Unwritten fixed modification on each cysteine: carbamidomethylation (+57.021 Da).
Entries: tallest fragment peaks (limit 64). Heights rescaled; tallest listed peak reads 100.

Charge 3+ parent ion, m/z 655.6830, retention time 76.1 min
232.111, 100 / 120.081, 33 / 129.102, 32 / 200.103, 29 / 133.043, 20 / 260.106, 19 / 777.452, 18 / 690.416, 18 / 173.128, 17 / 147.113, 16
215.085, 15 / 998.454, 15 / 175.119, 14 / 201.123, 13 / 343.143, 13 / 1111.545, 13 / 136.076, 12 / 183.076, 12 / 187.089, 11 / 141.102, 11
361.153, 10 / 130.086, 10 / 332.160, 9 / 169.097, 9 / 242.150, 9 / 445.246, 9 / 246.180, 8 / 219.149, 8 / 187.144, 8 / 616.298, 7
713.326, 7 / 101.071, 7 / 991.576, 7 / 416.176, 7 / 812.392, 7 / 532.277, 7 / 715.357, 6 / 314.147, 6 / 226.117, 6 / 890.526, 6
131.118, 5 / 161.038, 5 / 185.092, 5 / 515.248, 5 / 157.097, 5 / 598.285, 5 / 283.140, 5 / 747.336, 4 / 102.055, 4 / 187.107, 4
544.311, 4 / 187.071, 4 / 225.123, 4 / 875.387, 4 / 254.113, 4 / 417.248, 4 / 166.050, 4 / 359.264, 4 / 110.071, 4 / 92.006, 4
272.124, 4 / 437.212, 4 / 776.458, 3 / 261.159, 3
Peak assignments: a2 (232.111); Imm-F (120.081); y1-H2O (129.102); a1 (133.043); b2 (260.106); y7 (777.452); y6 (690.416); int VT-CO (173.128); y1 (147.113); int VT (201.123); b3-H2O (343.143); b3 (361.153); y1-NH3 (130.086); int PSF (332.160); int PSFL (445.246); y2 (246.180); y9 (991.576); int GDKD (416.176); int PSF-H2O (314.147); y8 (890.526); int SP (185.092); int VG (157.097); int PSFLV (544.311); b8 (875.387); y3 (359.264); int VGD (272.124); int FL (261.159)
Best candidate: CVTVGDKDVTISPSFLVK
Confidence: 99%
Next best: none
PTMs: only the fixed ones
Molecular formula: C87H145N21O28S
Explained intensity: 58%
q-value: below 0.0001
Protein: Uncharacterized protein (PANT1444_LOCUS14350, A0A7S0EX36)
Location: 145-162
Species: Phaeocystis antarctica
Precursor neutral mass: 1964.027 Da
Order taken from the database: C1-V2, V4-D8, P13-F15
Probable second peptide in the scan: AQLGEVFEFDR, charge 2, m/z 655.82; its peaks: y1 (175.119); b2 (200.103); y3 (437.212); y5 (713.326); y6 (812.392); y8 (998.454); y9 (1111.545)

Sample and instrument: Sample organism: Phaeocystis antarctica. Protein digestion was performed with trypsin. The instrument was Q Exactive.